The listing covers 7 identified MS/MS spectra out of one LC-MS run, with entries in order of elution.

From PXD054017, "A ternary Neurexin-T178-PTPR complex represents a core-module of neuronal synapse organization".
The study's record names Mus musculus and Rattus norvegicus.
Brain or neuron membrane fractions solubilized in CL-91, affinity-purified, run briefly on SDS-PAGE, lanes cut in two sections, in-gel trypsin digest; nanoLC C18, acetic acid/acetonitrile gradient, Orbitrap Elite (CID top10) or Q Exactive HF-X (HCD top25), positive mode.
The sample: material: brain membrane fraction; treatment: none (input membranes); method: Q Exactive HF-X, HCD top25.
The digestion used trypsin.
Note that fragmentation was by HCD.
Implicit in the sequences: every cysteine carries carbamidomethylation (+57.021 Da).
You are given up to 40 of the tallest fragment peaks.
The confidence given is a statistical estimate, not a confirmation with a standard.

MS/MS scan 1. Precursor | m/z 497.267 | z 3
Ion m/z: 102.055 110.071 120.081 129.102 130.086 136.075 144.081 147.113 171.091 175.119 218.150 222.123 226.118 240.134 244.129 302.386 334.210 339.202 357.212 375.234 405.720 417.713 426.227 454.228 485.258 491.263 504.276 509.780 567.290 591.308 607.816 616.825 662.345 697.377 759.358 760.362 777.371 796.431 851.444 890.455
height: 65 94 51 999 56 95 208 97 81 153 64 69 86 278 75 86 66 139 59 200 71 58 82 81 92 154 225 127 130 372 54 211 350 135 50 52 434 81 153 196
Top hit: EKVDKLDASESLR - near certain, 99%
Calculated mass: 1488.7784 Da | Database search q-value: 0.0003 | Precursor neutral mass: 1488.779 Da
Interpreted peaks: 102.055 a1, 175.119 y1, 240.134 b2-H2O, 244.129 y4-NH3++, 339.202 b3-H2O, 357.212 b3, 375.234 y3, 405.720 b7-H2O++, 454.228 b4-H2O, 491.263 parent-H2O+++, 504.276 y4, 509.780 y9++, 567.290 y10++, 591.308 y5, 607.816 y11-H2O++, 616.825 y11++, 662.345 y6, 759.358 y7-H2O, 777.371 y7, 890.455 y8

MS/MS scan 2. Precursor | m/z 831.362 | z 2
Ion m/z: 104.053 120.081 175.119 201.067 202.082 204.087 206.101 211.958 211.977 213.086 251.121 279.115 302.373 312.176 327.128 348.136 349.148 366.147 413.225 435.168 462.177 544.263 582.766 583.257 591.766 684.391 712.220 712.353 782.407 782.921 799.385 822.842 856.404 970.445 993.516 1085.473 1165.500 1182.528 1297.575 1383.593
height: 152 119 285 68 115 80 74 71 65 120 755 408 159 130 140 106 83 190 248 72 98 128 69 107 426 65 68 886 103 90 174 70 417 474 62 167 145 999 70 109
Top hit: MFSNPDNGSPAMTHR - near certain, 99%
Calculated mass: 1660.7086 Da | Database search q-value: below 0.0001 | Precursor neutral mass: 1660.709 Da
Interpreted peaks: 104.053 imm M, 120.081 imm F, 175.119 y1, 202.082 int SN, 213.086 int PD, 251.121 a2, 279.115 b2, 312.176 y2, 327.128 int NPD, 348.136 b3-H2O, 349.148 int FSN, 366.147 b3, 413.225 y3, 462.177 b4-H2O, 544.263 y4, 582.766 y11-H2O++, 583.257 y11-NH3++, 591.766 y11++, 712.353 y6, 799.385 y7, 822.842 parent-NH3++, 856.404 y8, 970.445 y9, 1085.473 y10, 1165.500 y11-NH3, 1182.528 y11, 1383.593 y13

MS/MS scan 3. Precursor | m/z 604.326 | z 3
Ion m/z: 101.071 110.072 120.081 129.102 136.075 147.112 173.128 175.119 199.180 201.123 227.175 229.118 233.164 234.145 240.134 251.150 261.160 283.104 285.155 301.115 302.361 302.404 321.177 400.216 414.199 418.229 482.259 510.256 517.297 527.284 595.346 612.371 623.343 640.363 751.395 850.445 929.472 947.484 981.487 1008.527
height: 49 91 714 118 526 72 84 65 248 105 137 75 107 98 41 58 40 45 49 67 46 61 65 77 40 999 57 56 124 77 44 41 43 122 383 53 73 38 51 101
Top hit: LLEGNLYGSLFSVPSSK - near certain, 99%
Calculated mass: 1809.9513 Da | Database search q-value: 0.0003 | Precursor neutral mass: 1809.956 Da
Interpreted peaks: 120.081 imm F, 129.102 y1-H2O, 136.075 imm Y, 147.112 y1, 173.128 int SL-CO, 199.180 a2, 201.123 int SL, 227.175 b2, 233.164 int LF-CO, 234.145 y2, 261.160 int LF, 283.104 int EGN-H2O, 285.155 int GNL, 301.115 int EGN, 321.177 y3, 400.216 y4-H2O, 414.199 int LEGN, 418.229 y4, 510.256 b5-NH3, 517.297 y5, 527.284 b5, 612.371 a6, 623.343 b6-NH3, 640.363 b6, 751.395 y7, 929.472 b9-H2O, 947.484 b9, 1008.527 y10

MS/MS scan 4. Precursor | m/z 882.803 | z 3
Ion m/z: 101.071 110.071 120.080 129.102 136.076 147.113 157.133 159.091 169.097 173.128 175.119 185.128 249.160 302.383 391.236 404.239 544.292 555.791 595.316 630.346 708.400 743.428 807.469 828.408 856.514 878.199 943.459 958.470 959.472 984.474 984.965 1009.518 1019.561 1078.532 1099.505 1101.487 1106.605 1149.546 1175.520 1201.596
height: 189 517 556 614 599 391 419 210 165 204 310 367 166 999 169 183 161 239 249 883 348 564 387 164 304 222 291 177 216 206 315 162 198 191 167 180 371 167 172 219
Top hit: HVASSLLVSDTSTELSYILPSEAVK - very likely, 90%
Calculated mass: 2645.3800 Da | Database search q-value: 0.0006 | Precursor neutral mass: 2645.387 Da
Interpreted peaks: 110.071 imm H, 129.102 y1-H2O, 136.076 imm Y, 147.113 y1, 404.239 b8++, 555.791 b11++, 595.316 b6, 630.346 y6, 708.400 b7, 743.428 y7, 807.469 b8, 856.514 y8, 1009.518 b10, 1019.561 y9, 1106.605 y10

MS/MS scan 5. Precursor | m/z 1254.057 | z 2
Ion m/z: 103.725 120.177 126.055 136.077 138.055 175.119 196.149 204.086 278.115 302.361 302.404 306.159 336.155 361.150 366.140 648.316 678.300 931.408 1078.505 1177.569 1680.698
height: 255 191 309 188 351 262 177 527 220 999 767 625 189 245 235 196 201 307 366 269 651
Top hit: SFTYNTIGEDSDVFFSLYDMR - very likely, 90%
Calculated mass: 2506.0999 Da | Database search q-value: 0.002 | Precursor neutral mass: 2506.099 Da
Interpreted peaks: 136.077 imm Y, 175.119 y1, 306.159 y2, 336.155 b3, 1078.505 y8, 1177.569 y9

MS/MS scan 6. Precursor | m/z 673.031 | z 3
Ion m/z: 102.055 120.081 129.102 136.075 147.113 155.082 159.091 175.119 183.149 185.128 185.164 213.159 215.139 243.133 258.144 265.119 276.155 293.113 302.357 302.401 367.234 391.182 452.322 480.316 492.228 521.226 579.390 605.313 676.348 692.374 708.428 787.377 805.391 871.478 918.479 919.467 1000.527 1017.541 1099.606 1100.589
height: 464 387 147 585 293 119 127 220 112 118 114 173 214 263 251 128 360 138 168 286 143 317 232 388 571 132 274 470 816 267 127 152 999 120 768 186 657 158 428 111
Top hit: VGPLLVEYEVLEALTDEK - near certain, 99%
Calculated mass: 2016.0667 Da | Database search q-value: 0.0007 | Precursor neutral mass: 2016.071 Da
Interpreted peaks: 102.055 imm E, 129.102 a2, 136.075 imm Y, 147.113 y1, 155.082 int GP, 185.128 int AL, 185.164 int LV-CO, 213.159 int LV, 215.139 int LT, 243.133 int LE, 258.144 y2-H2O, 265.119 int EY-CO, 276.155 y2, 293.113 int EY, 367.234 b4, 391.182 y3, 452.322 a5, 480.316 b5, 492.228 y4, 521.226 int VEYE, 579.390 b6, 605.313 y5, 676.348 y6, 708.428 b7, 787.377 y7-H2O, 805.391 y7, 918.479 y8, 1000.527 b9, 1017.541 y9, 1099.606 b10

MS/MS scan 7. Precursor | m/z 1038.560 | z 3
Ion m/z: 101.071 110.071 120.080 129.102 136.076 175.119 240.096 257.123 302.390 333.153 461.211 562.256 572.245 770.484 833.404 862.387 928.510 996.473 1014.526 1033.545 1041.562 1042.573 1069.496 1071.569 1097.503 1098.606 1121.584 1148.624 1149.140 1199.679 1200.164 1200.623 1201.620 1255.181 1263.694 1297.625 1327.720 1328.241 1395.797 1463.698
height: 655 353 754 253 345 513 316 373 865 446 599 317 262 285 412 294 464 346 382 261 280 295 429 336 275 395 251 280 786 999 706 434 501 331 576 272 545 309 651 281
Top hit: FGQQQQTTLQVTVNVIKEGEDLIQQLR - very likely, 90%
Calculated mass: 3112.6517 Da | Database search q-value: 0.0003 | Precursor neutral mass: 3112.658 Da
Interpreted peaks: 101.071 imm Q, 120.080 imm F, 175.119 y1, 333.153 b3, 461.211 b4, 572.245 b5-NH3, 770.484 y6, 1014.526 y8, 1041.562 y18++, 1071.569 y9, 1148.624 y20++, 1200.623 y10, 1201.620 y10 iso1